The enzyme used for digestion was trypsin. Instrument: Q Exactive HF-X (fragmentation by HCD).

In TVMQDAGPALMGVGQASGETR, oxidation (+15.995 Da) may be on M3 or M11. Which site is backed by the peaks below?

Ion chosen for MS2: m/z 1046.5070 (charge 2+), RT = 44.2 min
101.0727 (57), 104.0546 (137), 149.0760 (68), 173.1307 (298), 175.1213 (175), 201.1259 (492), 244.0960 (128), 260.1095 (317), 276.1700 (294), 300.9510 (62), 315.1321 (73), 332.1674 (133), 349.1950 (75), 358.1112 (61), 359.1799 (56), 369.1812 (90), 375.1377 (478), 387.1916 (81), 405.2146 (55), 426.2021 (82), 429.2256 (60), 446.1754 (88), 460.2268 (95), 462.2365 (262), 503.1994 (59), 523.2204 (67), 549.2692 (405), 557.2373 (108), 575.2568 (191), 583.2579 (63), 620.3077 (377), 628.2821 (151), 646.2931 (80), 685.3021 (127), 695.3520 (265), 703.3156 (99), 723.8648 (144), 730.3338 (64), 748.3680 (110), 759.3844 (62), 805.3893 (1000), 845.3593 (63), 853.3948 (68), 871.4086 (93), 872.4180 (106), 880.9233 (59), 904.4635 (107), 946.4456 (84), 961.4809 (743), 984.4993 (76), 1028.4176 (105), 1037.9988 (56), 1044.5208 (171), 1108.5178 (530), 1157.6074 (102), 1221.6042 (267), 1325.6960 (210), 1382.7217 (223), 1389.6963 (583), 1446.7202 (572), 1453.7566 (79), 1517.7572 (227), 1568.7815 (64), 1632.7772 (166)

It sits on M11: TVMQDAGPALM(ox)GVGQASGETR. The evidence from y11 at 1108.5178, y14 at 1389.6963 and y15 at 1446.7202 fits M11 and not M3.

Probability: 0.99
Peak labels: Q immonium at 101.0727, M immonium at 104.0546, a2 at 173.1307, y1 at 175.1213, b2 at 201.1259, int QD at 244.0960, int MQ at 260.1095, y2 at 276.1700, int QDA at 315.1321, b3 at 332.1674, int VMQ at 359.1799, int MQD at 375.1377, y3 at 405.2146, int MQDA at 446.1754, b4 at 460.2268, y4 at 462.2365, y5 at 549.2692, b5 at 575.2568, y6 at 620.3077, b6-H2O at 628.2821, b6 at 646.2931, b7-H2O at 685.3021, y14(2+) at 695.3520, b7 at 703.3156, y15(2+) at 723.8648, y7 at 748.3680, y16(2+) at 759.3844, y8 at 805.3893, b9-H2O at 853.3948, b9 at 871.4086, y18-NH3(2+) at 872.4180, y18(2+) at 880.9233, y9 at 904.4635, y19(2+) at 946.4456, y10 at 961.4809, b10 at 984.4993, prec-NH3(2+) at 1037.9988, y11-CH4SO at 1044.5208, y11 at 1108.5178, y12-CH4SO at 1157.6074, y12 at 1221.6042, y14-CH4SO at 1325.6960, y15-CH4SO at 1382.7217, y14 at 1389.6963, y15 at 1446.7202, y16-CH4SO at 1453.7566, y16 at 1517.7572, y17-CH4SO at 1568.7815, y17 at 1632.7772